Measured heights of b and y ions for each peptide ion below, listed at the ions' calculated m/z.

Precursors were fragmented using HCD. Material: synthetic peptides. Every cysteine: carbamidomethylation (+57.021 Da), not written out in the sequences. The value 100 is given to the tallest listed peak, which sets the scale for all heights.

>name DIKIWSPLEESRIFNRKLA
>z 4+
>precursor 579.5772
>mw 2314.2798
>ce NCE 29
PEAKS
(203.14,21) (y2),
(229.12,26) (b2),
(328.69,5) (b5²⁺),
(331.23,5) (y3),
(374.73,3) (y6²⁺),
(420.73,10) (b7²⁺),
(454.92,4) (y11³⁺),
(470.30,9) (b4),
(524.97,100) (y13³⁺),
(552.84,8) (y9²⁺),
(553.98,16) (y14³⁺),
(610.32,7) (b15³⁺),
(616.00,6) (y15³⁺),
(617.36,23) (y10²⁺),
(653.70,5) (y16³⁺),
(656.38,34) (b5),
(681.88,97) (y11²⁺),
(696.40,31) (y17³⁺),
(738.42,44) (y12²⁺),
(743.41,38) (b6),
(784.43,22) (b13²⁺),
(786.95,74) (y13²⁺),
(830.46,14) (y14²⁺),
(923.50,8) (y15²⁺)
END

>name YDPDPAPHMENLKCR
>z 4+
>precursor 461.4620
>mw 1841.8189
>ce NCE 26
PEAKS
(175.12,1) (y1),
(279.10,27) (b2),
(335.15,2) (y2),
(345.69,1) (y5²⁺),
(395.53,13) (y9³⁺),
(419.21,1) (y10³⁺),
(451.56,43) (y11³⁺),
(463.24,1) (y3),
(475.73,5) (y7²⁺),
(489.90,6) (y12³⁺),
(491.18,1) (b4),
(522.25,41) (y13³⁺),
(544.26,10) (y8²⁺),
(560.59,7) (y14³⁺),
(592.79,65) (y9²⁺),
(628.31,8) (y10²⁺),
(676.83,100) (y11²⁺),
(690.37,1) (y5),
(734.35,14) (y12²⁺),
(819.41,3) (y6),
(950.45,4) (y7),
(1184.57,1) (y9)
END

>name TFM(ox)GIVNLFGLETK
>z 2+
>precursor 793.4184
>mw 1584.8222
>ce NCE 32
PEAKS
(147.11,11) (y1),
(248.16,24) (y2),
(249.12,19) (b2),
(377.20,18) (y3),
(396.16,10) (b3),
(453.18,27) (b4),
(490.29,11) (y4),
(547.31,43) (y5),
(566.26,8) (b5),
(669.36,5) (y12²⁺),
(694.38,39) (y6),
(807.46,28) (y7),
(921.50,55) (y8),
(1020.57,100) (y9),
(1133.66,14) (y10),
(1190.68,55) (y11),
(1337.71,13) (y12)
END